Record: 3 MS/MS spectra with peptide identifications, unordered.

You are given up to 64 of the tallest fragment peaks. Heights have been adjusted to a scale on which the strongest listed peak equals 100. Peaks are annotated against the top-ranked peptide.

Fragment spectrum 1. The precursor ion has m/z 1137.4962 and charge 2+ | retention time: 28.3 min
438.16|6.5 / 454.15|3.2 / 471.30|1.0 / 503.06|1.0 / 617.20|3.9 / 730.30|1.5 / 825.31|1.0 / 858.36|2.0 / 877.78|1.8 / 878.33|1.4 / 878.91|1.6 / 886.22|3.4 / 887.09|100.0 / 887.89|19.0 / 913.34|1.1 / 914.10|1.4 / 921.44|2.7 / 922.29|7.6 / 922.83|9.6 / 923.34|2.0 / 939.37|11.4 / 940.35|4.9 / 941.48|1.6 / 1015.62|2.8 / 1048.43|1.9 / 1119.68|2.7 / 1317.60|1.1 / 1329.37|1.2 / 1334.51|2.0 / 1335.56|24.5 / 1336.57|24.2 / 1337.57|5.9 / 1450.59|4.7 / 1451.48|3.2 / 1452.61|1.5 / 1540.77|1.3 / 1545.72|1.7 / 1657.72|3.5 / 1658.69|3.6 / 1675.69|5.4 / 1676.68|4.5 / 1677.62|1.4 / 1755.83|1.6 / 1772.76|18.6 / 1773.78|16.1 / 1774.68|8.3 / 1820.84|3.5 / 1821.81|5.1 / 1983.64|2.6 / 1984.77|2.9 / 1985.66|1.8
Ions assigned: {"y4": 454.15, "y5": 617.20, "y17++": 887.09, "b9-H2O": 921.44, "b9-NH3": 922.29, "y18++": 922.83, "b9": 939.37, "b9 isotope": 940.35, "y20++": 1015.62, "y10": 1048.43, "y13-H2O": 1317.60, "y13": 1335.56, "y13 isotope": 1336.57, "y14": 1450.59, "y14 isotope": 1451.48, "y16": 1675.69, "y16 isotope": 1676.68, "y17": 1772.76, "y17 isotope": 1773.78, "b18": 1820.84}
Best hit: MLADAPPQDPSCCSGALYYGSK - high, 99%
Elemental formula: C97H148N24O33S3; Calculated mass: 2272.9803 Da; Bonds covered: 9 of 21; Species: Homo sapiens

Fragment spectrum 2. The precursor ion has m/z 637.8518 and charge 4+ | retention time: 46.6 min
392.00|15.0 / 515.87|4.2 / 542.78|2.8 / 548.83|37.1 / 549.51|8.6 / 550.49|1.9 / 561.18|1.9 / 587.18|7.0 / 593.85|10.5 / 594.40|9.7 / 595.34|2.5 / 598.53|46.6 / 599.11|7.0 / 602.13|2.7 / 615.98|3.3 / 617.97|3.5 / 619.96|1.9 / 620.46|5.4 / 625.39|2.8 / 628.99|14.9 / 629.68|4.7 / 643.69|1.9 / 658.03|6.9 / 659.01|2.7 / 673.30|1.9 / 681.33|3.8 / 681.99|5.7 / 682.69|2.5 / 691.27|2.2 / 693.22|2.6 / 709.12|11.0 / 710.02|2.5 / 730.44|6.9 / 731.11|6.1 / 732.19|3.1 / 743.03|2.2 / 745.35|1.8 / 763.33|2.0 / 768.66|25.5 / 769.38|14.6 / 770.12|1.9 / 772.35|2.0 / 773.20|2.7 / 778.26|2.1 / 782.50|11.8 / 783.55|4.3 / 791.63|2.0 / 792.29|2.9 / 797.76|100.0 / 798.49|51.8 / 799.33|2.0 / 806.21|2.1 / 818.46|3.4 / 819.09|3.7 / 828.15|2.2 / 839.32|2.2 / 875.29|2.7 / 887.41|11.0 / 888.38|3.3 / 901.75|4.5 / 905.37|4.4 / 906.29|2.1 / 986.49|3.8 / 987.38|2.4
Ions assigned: {"y7++": 392.00, "y15+++": 548.83, "y11++": 593.85, "b7": 691.27, "y13++": 709.12, "y21+++ or b22+++": 768.66, "y7": 782.50, "y7 isotope": 783.55, "y22+++": 797.76, "b9-H2O": 887.41, "b9": 905.37, "b9 isotope": 906.29}
Best hit: SASNM(ox)AIVDVKMVSGFIPLKPTVK - fairly high, 95%
Elemental formula: C114H194N28O33S2; Calculated mass: 2547.3805 Da; Bonds covered: 6 of 23; Species: Homo sapiens

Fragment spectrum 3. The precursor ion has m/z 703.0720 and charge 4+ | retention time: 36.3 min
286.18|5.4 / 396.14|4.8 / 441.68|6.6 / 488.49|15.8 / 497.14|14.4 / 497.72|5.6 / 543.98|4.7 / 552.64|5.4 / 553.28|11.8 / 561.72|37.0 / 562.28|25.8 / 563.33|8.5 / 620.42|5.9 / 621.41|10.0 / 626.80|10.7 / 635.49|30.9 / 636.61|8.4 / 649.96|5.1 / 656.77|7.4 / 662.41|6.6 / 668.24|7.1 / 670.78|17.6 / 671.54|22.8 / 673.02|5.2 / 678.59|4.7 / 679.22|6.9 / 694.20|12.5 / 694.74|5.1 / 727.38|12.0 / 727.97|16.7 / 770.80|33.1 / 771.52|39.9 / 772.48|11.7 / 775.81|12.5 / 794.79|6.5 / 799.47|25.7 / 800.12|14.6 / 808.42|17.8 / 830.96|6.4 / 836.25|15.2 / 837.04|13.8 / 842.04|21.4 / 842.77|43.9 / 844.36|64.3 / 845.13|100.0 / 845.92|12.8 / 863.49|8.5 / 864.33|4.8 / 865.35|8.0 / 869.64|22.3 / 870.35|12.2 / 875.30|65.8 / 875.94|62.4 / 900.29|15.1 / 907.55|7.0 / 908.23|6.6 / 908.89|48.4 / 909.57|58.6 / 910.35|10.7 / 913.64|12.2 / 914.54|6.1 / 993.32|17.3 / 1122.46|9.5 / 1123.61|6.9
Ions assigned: {"b3": 286.18, "b10++": 497.14, "b11++": 561.72, "y10++": 620.42, "b12++": 635.49, "y17+++": 668.24, "b7": 679.22, "y12++": 727.38, "y13++": 770.80, "y20+++": 775.81, "y21+++": 799.47, "b8": 808.42, "y14++": 844.36, "b9": 865.35, "y23+++": 875.30, "y15++": 908.89, "y24+++": 913.64, "b10": 993.32, "b11": 1122.46, "b11 isotope": 1123.61}
Best hit: ADVQAHGEGQEFSITCLVDEEEM(ox)KK - high, 99%
Elemental formula: C117H185N31O45S2; Calculated mass: 2808.2582 Da; Bonds covered: 13 of 24; Species: Homo sapiens

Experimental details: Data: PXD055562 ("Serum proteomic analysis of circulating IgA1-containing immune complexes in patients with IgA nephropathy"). organism=Homo sapiens. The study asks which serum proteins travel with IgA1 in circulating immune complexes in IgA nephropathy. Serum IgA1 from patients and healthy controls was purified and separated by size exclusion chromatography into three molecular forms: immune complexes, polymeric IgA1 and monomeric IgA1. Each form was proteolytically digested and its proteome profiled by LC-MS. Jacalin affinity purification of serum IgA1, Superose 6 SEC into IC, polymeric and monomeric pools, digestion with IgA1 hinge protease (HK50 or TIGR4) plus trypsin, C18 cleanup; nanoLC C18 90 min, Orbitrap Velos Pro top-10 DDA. The digesting enzyme was trypsin. Measured on LTQ Orbitrap Velos. Expect fragment mass errors of up to 0.5 m/z.